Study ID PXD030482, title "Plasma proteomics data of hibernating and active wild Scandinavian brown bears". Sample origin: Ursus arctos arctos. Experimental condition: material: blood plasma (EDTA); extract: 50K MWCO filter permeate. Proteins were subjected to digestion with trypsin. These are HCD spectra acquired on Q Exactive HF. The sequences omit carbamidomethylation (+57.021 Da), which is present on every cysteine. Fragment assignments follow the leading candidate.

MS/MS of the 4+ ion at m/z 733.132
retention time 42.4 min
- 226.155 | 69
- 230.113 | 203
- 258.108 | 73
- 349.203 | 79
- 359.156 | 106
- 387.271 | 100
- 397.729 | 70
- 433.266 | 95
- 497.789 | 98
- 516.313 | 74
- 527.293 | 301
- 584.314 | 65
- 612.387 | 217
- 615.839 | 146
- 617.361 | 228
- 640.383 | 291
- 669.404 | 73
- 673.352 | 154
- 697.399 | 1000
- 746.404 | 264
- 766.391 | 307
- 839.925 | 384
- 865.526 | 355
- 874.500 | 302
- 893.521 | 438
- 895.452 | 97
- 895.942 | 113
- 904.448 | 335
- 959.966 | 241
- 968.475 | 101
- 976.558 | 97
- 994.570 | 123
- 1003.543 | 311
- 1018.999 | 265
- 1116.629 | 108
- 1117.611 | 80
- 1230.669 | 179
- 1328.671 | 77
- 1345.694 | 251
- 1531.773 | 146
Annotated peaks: 387.271 is y3 +VLR, 516.313 is y4 +E, 617.361 is y5 +T, 746.404 is y6 +E, 874.500 is y7 +K, 1003.543 is y8 +E, 1116.629 is y9 +L, 1230.669 is y10 +N, 615.839 is y10^2+, 1345.694 is y11 +D, 673.352 is y11^2+, 1531.773 is y12 +W, 766.391 is y12^2+, 839.925 is y13^2+ +F, 904.448 is y14^2+ +E, 968.475 is y15^2+ +Q, 1018.999 is y16^2+ +T, 527.293 is b4, 640.383 is b5 +I, 697.399 is b6 +G, 349.203 is b6^2+, 397.729 is b7^2+ +P, 893.521 is b8 +V, 994.570 is b9 +T, 497.789 is b9^2+, 1328.671 is y11-NH3, 895.942 is y14-NH3^2+, 959.966 is y15-NH3^2+, 976.558 is b9-H2O, 612.387 is a5, 669.404 is a6, 865.526 is a8, 230.113 is int. TQ, 258.108 is int. EQ, 359.156 is int. TQE
Best match: LREQIGPVTQEFWDNLEKETEVLR (prob. 99%)
PTMs: none
Elemental formula: C130H205N35O42
Backbone bonds with an ion: 18 of 23
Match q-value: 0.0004
Stretches of unproven order: L1-Q4, V22-R24